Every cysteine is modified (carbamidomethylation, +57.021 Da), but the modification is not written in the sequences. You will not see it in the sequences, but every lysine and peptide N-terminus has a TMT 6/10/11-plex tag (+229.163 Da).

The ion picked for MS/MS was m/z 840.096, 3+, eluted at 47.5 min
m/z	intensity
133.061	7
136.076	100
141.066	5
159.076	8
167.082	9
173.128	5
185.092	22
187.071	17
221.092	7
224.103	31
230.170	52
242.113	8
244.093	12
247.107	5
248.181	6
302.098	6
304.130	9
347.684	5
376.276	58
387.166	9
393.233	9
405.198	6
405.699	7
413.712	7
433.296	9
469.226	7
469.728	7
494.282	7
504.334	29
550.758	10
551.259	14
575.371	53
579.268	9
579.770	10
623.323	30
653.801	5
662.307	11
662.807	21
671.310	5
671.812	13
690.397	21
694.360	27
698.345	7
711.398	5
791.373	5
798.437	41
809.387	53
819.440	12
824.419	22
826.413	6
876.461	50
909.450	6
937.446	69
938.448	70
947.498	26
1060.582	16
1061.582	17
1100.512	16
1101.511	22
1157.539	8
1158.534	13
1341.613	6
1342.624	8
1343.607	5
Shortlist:
1) YTEADQYGTTVIAGEDAQK [0.99]
Calculated monoisotopic mass: 2517.2641 Da | Share of listed intensity explained: 70%
Fragment matches:
133.061	7	unknown
136.076	100	imm. Y
141.066	5	internal-GT-H2O
159.076	8	internal-GT
167.082	9	unknown
173.128	5	unknown
185.092	22	unknown
187.071	17	internal-AD
221.092	7	internal-YG
224.103	31	unknown
230.170	52	tag ion
242.113	8	unknown
244.093	12	internal-DQ
247.107	5	unknown
248.181	6	unknown
302.098	6	internal-GED
304.130	9	unknown
347.684	5	unknown
376.276	58	y1
387.166	9	unknown
393.233	9	b1
405.198	6	unknown
405.699	7	unknown
413.712	7	unknown
433.296	9	unknown
469.226	7	unknown
469.728	7	unknown
494.282	7	b2
504.334	29	y2
550.758	10	unknown
551.259	14	unknown
575.371	53	y3
579.268	9	unknown
579.770	10	unknown
623.323	30	b3
653.801	5	unknown
662.307	11	unknown
662.807	21	unknown
671.310	5	unknown
671.812	13	unknown
690.397	21	y4
694.360	27	b4
698.345	7	unknown
711.398	5	unknown
791.373	5	b5-H2O
798.437	41	unknown
809.387	53	b5
819.440	12	y5
824.419	22	unknown
826.413	6	unknown
876.461	50	y6
909.450	6	a6
937.446	69	b6
938.448	70	b6 M+1
947.498	26	y7
1060.582	16	y8
1061.582	17	y8 M+1
1100.512	16	b7
1101.511	22	b7 M+1
1157.539	8	b8
1158.534	13	unknown
1341.613	6	b10-H2O
1342.624	8	b10-H2O M+1
1343.607	5	unknown

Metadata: Digested with trypsin.